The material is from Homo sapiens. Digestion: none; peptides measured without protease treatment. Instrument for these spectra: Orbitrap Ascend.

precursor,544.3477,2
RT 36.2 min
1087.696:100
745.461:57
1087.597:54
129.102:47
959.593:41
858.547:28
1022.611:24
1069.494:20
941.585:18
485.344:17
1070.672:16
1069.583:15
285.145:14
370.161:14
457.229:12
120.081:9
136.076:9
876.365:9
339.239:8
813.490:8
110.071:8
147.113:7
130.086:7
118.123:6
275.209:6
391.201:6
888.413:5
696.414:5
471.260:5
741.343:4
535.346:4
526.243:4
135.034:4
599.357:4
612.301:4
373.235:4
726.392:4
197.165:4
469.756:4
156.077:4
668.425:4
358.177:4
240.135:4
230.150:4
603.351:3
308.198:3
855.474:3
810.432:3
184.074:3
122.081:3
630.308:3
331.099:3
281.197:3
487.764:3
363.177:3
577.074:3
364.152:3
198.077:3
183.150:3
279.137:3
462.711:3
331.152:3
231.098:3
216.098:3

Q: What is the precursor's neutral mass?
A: (m/z − 1.00728) × 2 = 1086.681 Da.

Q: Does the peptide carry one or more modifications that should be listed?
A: None to report.

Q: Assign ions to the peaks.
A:
129.102	y1-H2O
130.086	y1-NH3
136.076	imm(Y)
147.113	y1
230.150	b2
275.209	y2
339.239	internal-PLK
358.177	internal-PYP
373.235	y6^2
471.260	internal-LPYP
485.344	y4
535.346	prec-H2O^2
599.357	internal-PYPLK
603.351	b5
745.461	y6
813.490	b7
858.547	y7
941.585	b8
959.593	y8
1087.696	prec

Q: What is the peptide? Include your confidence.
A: KTLPYPLKK
Reliability: 99%

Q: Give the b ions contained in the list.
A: b2, b5, b7 and b8.

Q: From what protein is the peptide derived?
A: PR domain zinc finger protein 1 (PRDM1, O75626), residues 560 to 568.

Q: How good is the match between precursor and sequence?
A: Calc. m/z 544.3473, error +0.7 ppm.